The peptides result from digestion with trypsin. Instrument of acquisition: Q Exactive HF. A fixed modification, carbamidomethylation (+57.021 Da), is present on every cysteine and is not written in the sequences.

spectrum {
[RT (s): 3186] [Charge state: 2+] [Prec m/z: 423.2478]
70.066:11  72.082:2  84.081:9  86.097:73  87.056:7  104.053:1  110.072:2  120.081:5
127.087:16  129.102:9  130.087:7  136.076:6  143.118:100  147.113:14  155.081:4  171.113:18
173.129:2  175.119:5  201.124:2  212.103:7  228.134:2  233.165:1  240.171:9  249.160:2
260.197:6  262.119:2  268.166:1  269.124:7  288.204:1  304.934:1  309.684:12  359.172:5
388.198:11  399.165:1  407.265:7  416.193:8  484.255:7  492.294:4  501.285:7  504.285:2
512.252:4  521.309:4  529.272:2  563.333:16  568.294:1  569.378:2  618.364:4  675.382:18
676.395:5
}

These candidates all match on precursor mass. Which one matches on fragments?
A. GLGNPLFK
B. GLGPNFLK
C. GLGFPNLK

The answer is B.

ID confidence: near certain
Explained peaks:
* 143.118 = a2+
* 86.097 = imm. L/I
* 675.382 = y6+
* 171.113 = b2+
* 127.087 = int GP-CO
* 147.113 = y1+
* 309.684 = y5++
* 70.066 = imm. P
* 84.081 = imm. K-NH3
* 129.102 = y1-H2O+
* 416.193 = int GPNF
* 269.124 = int GPN
* 130.087 = y1-NH3+
* 407.265 = y3+
* 87.056 = imm. N
* 212.103 = int PN
* 260.197 = y2+
* 359.172 = int PNF
* 120.081 = imm. F
* 521.309 = y4+
* 618.364 = y5+
* 155.081 = int GP
* 262.119 = int NF
* 504.285 = y4-NH3+
* 228.134 = b3+
* 568.294 = b6-H2O+
* 268.166 = int LGP